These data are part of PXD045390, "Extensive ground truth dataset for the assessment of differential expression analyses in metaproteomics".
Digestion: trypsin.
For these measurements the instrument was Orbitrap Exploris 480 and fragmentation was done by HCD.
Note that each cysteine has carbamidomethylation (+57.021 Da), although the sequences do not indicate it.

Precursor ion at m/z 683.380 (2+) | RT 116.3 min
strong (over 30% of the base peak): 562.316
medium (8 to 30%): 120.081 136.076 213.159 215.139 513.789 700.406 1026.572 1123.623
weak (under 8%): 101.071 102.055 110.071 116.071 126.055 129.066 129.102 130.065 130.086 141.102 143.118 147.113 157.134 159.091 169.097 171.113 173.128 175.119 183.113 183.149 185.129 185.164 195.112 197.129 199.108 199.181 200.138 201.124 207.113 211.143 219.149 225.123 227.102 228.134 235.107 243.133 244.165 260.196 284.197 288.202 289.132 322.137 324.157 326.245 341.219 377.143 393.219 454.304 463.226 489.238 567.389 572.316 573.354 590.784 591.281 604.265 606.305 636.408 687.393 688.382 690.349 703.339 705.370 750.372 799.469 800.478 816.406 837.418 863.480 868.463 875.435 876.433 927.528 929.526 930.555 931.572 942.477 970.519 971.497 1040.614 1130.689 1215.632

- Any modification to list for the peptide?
  No modifications to list.

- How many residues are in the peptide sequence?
  Number of residues: 11.

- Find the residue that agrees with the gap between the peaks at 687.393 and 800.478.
  Difference 113.085, in line with leucine or isoleucine (L/I) (residue mass 113.084).

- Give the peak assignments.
  175.119 y1, 288.202 y2, 573.354 y4, 687.393 y5, 800.478 y6, 929.526 y7, 1026.572 y8, 513.789 y8^2, 1123.623 y9, 562.316 y9^2, 243.133 b2, 225.123 b2-H2O, 102.055 a1, 215.139 a2, 183.149 int. IP-CO, 185.164 int. VL-CO, 195.112 int. PP, 199.108 int. PE-CO, 200.138 int. IN-CO, 211.143 int. IP, 213.159 int. VL, 227.102 int. PE, 228.134 int. IN, 324.157 int. PPE, 159.091 immonium W

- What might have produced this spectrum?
  EIPPEINWVLR
Estimated probability: 0.99
Lower-ranked matches: none in contention